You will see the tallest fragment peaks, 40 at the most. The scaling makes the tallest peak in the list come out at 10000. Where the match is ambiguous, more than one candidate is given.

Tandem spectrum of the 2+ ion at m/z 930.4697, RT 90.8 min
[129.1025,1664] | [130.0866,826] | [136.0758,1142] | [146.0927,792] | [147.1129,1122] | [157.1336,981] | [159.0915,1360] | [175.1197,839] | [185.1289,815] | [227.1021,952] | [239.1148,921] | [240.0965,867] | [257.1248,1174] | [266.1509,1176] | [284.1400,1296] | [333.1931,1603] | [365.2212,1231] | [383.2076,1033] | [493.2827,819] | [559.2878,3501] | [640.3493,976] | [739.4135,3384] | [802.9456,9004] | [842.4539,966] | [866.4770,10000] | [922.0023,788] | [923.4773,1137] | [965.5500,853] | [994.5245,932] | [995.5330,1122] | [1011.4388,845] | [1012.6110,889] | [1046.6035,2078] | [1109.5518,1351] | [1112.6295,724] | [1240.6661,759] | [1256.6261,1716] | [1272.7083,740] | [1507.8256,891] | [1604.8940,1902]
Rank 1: AIGNTFFDAGAAEFLTSK (confidence 90%)
Formula: C85H126N20O27; Precursor mass error: +7.9 ppm; Protein match: Pyridine nucleotide-disulfide oxidoreductase domain-containing protein 1 (PYROXD1, Q8WU10); Protein positions: 179-196; Protein's organism: Homo sapiens; Residues whose order the peaks leave open: A1-I2, G3-F6, A11-S17
Peak annotations: 129.1025 (y1-H2O+) | 130.0866 (y1-NH3+) | 147.1129 (y1+) | 157.1336 (a2+) | 185.1289 (b2+) | 866.4770 (y8+) | 923.4773 (y9+) | 994.5245 (y10+) | 995.5330 (y10+ 13C) | 1109.5518 (y11+) | 1256.6261 (y12+)

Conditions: The sample is from Homo sapiens. Conditions of this sample: material: anti-Flag immunoprecipitate from whole-cell lysate; extract: Flag affinity pull-down, SDS-PAGE gel bands. The peptides result from digestion with trypsin. Instrument and fragmentation method: Q Exactive HF, HCD.